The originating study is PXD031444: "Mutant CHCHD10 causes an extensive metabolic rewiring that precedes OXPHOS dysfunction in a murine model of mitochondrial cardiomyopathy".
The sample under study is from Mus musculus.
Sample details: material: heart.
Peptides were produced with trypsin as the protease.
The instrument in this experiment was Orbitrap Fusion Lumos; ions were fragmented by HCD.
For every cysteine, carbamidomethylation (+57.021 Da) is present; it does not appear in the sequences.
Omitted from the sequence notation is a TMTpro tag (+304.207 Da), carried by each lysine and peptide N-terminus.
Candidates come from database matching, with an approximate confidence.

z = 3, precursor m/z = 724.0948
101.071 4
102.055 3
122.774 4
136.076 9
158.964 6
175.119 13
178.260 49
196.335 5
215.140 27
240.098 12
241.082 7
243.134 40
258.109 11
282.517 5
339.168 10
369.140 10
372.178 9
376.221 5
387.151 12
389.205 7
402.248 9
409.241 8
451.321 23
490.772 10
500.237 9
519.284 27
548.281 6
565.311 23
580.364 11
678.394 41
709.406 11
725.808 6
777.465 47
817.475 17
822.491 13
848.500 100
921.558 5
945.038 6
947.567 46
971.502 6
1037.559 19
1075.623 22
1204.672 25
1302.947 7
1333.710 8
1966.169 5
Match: IQAAEYGLVVLEEK, 0.90
Precursor error: +3.8 ppm
Bonds covered: 7 of 13
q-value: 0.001
Protein: Protein bicaudal D homolog 1 (Bicd1, Q8BR07)
Protein positions: 32-45
Order taken from the database: I1-E5, Y6-G7, L8-V9
Fragment ions:
451.321: y(1)+
580.364: y(2)+
709.406: y(3)+
822.491: y(4)+
921.558: y(5)+
817.475: b(5)+
1037.559: b(7)+
101.071: immonium Q
102.055: immonium E
136.076: immonium Y